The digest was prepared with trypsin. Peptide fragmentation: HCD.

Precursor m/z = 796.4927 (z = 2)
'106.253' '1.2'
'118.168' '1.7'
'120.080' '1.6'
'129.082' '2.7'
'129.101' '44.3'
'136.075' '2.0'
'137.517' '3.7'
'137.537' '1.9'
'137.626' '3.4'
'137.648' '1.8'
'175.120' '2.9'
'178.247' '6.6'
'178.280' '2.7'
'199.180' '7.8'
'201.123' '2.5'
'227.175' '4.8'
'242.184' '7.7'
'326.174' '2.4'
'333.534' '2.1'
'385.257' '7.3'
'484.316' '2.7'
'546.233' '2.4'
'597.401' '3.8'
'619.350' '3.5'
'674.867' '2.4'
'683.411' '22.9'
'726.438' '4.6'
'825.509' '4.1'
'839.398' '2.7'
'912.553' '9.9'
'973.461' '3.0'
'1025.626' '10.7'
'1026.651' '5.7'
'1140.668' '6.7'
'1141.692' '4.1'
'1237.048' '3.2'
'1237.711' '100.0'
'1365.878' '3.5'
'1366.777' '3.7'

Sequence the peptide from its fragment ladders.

The precursor at m/z 796.4927, charge 2+, has a neutral mass of 1590.971 Da.

The y series goes from the C-terminus, and its starting value is water plus a proton (19.018):
y1 175.120: +156.102 = R
y3 385.257: +210.137 = tentatively L/I + P, order unknown
y4 484.316: +99.059 = V
y5 597.401: +113.085 = L/I
y6 726.438: +129.037 = E
y7 825.509: +99.071 = V
y8 912.553: +87.044 = S
y9 1025.626: +113.073 = L/I
y10 1140.668: +115.042 = D
y11 1237.711: +97.043 = P
Going from the last y ion to the whole peptide (MH+): 354.27 = a stretch that the mass alone does not identify

From these steps alone: (354.27 Da)PDLSVELV(210.137 Da)R. Leu and Ile weigh the same, so both are written L.

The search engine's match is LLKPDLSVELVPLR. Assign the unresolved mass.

354.27 = LLK (calculated 354.263)
210.137 = PL (calculated 210.137)
The whole peptide comes to 1590.971 Da, against 1590.971 measured.

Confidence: secure
Peaks accounted for:
- 175.120: y1
- 385.257: y3
- 484.316: y4
- 597.401: y5
- 726.438: y6
- 825.509: y7
- 912.553: y8
- 1025.626: y9
- 1140.668: y10
- 1237.711: y11
- 619.350: y11²⁺
- 683.411: y12²⁺
- 227.175: b2
- 199.180: a2
- 201.123: int(LS)
- 242.184: int(LK)